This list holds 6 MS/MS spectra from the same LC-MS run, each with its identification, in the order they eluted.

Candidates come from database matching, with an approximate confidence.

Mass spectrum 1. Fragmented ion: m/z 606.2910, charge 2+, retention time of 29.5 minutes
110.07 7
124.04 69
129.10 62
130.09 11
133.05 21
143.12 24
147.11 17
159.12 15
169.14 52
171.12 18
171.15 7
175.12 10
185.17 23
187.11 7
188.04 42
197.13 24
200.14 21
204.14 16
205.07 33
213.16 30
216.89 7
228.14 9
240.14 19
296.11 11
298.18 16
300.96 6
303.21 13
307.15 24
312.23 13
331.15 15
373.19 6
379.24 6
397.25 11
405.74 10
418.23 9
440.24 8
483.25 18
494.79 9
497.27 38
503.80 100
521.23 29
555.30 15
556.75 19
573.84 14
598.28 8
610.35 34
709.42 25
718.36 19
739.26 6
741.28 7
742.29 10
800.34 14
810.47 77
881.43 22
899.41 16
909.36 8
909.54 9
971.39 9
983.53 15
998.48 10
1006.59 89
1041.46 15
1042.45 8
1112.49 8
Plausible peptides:
1. VAC[Carbamidomethyl]YYHDVGK	99%
Peak identities:
- 129.10: y1-H2O
- 521.23: y8++
- 143.12: a2
- 881.43: y7
- 133.05: immonium C(cam)
- 718.36: y6
- 556.75: y9++
- 171.12: b2
- 147.11: y1
- 204.14: y2
- 331.15: b3
- 555.30: y5
- 1041.46: y8
- 130.09: y1-NH3
- 418.23: y4
- 909.36: b7
- 1112.49: y9
- 187.11: y2-NH3
- 110.07: immonium H
Apparently also in the isolation window: GM[Oxidation]PVTVIGHQR/2 at m/z 605.83, with y1 175.12, b2 205.07, y3 440.24, y4 497.27, y5 610.35, y6 709.42, y7 810.47, y8 909.54, y9 1006.59

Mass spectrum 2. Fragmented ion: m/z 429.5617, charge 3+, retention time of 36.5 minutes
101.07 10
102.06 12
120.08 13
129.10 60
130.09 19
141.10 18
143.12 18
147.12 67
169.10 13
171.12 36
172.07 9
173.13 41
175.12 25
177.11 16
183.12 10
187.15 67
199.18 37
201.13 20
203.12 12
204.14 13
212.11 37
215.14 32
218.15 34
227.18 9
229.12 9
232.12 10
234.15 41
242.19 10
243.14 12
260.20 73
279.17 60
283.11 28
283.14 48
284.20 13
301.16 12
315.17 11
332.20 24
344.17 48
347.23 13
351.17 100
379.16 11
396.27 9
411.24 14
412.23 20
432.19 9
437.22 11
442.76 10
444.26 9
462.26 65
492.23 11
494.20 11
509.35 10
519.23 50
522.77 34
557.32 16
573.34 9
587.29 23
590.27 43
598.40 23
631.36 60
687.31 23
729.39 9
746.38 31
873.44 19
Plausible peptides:
1. IEC[Carbamidomethyl]VLDPERR	90%
2. LEPEDDQLSLK	5%
Another sequence also explains some of the peaks.
Peak identities for the first candidate:
- 279.17: y4++
- 522.77: y8++
- 215.14: a2
- 175.12: y1
- 587.29: y9++
- 557.32: y4
- 243.14: b2
- 102.06: immonium E
- 442.76: y7++

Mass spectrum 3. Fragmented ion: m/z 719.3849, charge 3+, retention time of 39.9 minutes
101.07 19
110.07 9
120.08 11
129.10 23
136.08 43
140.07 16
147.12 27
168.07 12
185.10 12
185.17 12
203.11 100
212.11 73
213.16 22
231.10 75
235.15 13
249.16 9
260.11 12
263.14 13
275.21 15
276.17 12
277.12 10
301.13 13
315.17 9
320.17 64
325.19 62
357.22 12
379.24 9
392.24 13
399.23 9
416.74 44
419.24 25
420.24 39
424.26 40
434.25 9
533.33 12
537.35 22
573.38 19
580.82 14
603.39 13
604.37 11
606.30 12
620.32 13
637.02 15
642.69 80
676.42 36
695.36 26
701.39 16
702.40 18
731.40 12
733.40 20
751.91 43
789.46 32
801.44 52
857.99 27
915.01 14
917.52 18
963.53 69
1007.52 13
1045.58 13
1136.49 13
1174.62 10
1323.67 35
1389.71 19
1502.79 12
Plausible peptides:
1. TEPNIVLSQEQQADTNIKK	90%
Peak identities:
- 203.11: a2
- 642.69: y17+++
- 231.10: b2
- 963.53: y17++
- 325.19: int PNI
- 801.44: y14++
- 751.91: y13++
- 424.26: int PNIV
- 789.46: y7
- 857.99: y15++
- 147.12: y1
- 695.36: y12++
- 129.10: y1-H2O
- 537.35: int PNIVL
- 1389.71: y12
- 101.07: immonium Q
- 917.52: y8
- 701.39: y6-NH3
- 275.21: y2
- 915.01: y16++
- 603.39: y5
- 1045.58: y9
- 1502.79: y13
- 1174.62: y10

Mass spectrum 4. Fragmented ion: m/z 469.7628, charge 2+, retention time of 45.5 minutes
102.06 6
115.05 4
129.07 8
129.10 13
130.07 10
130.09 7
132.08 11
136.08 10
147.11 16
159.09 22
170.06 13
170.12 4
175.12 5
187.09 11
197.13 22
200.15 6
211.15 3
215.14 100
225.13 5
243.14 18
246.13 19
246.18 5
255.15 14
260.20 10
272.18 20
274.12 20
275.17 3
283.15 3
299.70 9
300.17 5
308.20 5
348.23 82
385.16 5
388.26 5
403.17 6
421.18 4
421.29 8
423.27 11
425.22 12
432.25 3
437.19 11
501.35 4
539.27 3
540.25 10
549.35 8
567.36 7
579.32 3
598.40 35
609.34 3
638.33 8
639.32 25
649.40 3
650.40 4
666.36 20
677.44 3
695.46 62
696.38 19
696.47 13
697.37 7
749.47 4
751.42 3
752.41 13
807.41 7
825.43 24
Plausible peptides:
1. IESWYLK	90%
Peak identities:
- 215.14: a2
- 825.43: y6
- 159.09: immonium W
- 696.38: y5
- 243.14: b2
- 147.11: y1
- 129.10: y1-H2O
- 437.19: int SWY
- 423.27: y3
- 136.08: immonium Y
- 260.20: y2
- 807.41: y6-H2O
- 130.09: y1-NH3
- 102.06: immonium E
- 403.17: int ESW
- 225.13: b2-H2O
- 385.16: int ESW-H2O
- 609.34: y4
Apparently also in the isolation window: WLVNYSR/2 at m/z 469.26, with y1 175.12, b2 300.17, y3 425.22, y4 539.27, y5 638.33, y6 751.42

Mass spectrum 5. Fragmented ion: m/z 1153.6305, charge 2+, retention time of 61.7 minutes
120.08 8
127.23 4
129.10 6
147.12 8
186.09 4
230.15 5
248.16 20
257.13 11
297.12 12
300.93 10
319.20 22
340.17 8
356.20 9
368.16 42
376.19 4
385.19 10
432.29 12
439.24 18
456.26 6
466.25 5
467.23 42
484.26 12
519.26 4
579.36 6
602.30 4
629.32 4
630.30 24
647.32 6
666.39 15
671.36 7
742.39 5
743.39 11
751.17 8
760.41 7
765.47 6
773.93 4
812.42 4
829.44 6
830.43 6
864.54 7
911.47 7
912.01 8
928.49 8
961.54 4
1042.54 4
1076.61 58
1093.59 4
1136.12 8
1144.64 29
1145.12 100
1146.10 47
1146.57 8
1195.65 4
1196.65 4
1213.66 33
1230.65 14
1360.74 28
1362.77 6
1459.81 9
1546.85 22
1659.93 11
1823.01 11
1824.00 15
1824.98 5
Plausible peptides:
1. QGAGAVYLSVFHPDVVSFLATK	99%
Peak identities:
- 1145.12: precursor-NH3++
- 1076.61: y10
- 368.16: b5-NH3
- 467.23: b6-NH3
- 1213.66: y11
- 1360.74: y12
- 630.30: b7-NH3
- 1546.85: y14
- 319.20: y3
- 248.16: y2
- 666.39: y6
- 1230.65: b12
- 484.26: b6
- 297.12: b4-NH3
- 432.29: y4
- 743.39: b8-NH3
- 1823.01: y16
- 1659.93: y15
- 257.13: b3
- 385.19: b5
- 1459.81: y13
- 120.08: immonium F
- 912.01: y16++
- 928.49: b10-H2O
- 147.12: y1
- 760.41: b8
- 864.54: y8
- 129.10: y1-H2O
- 765.47: y7
- 579.36: y5
- 456.26: a6
- 647.32: b7
- 829.44: b9-H2O
- 742.39: b8-H2O
- 230.15: y2-H2O
- 466.25: b6-H2O
- 629.32: b7-H2O
- 186.09: b2
- 961.54: y17++
- 812.42: b16-NH3++
- 1196.65: y11-NH3
- 1093.59: b11
- 773.93: y14++

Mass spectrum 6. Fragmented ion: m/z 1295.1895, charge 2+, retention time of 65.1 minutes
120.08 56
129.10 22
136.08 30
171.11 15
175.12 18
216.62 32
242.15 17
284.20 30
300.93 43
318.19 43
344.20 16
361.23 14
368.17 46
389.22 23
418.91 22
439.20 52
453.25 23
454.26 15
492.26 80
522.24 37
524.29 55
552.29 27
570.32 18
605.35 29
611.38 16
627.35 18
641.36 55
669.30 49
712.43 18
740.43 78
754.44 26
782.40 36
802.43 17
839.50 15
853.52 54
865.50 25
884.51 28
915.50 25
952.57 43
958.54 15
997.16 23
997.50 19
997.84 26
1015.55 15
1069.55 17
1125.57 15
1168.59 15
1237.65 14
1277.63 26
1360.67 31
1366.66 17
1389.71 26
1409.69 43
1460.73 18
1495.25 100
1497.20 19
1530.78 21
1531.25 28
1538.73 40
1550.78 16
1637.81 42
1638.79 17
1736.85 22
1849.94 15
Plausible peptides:
1. VALLEDVIVVENPESSIIFC[Carbamidomethyl]NTK	90%
Peak identities:
- 740.43: b7
- 120.08: immonium F
- 641.36: b6
- 853.52: b8
- 669.30: y5
- 952.57: b9
- 1409.69: y12
- 1637.81: y14
- 1538.73: y13
- 522.24: y4
- 782.40: y6
- 284.20: b3
- 1277.63: y11-H2O
- 1736.85: y15
- 129.10: y1-H2O
- 1069.55: y9
- 344.20: y3-H2O
- 171.11: b2
- 1849.94: y16

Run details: The sample: material: bacterial cells; medium: meat simulation medium; time: exponential growth phase. Digested with trypsin. Tandem mass spectra were obtained on Q Exactive HF-X by means of HCD fragmentation.